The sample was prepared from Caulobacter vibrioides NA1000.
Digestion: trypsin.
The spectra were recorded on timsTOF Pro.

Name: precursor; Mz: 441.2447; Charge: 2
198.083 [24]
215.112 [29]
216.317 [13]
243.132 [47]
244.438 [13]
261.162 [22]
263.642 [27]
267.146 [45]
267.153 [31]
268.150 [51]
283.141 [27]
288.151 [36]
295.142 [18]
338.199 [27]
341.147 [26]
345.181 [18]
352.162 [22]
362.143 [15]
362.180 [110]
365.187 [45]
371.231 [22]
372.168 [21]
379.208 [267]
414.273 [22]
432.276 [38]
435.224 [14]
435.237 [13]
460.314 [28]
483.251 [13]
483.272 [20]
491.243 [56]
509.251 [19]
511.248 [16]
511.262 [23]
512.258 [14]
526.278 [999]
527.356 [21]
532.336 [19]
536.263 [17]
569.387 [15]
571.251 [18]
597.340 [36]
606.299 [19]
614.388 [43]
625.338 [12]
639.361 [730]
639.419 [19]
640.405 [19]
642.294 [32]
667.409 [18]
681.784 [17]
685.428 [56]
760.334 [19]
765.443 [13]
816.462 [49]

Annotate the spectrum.
379.208 y_3 | 526.278 y_4 | 263.642 y_4 2+ | 639.361 y_5 | 243.132 b_2 | 215.112 y_2-NH3 | 362.180 y_3-NH3 | 509.251 y_4-NH3 | 261.162 int IF | 295.142 int FF

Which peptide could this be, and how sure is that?
EIIFFGR - probable

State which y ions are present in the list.
y3, y4 and y5.

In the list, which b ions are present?
b2.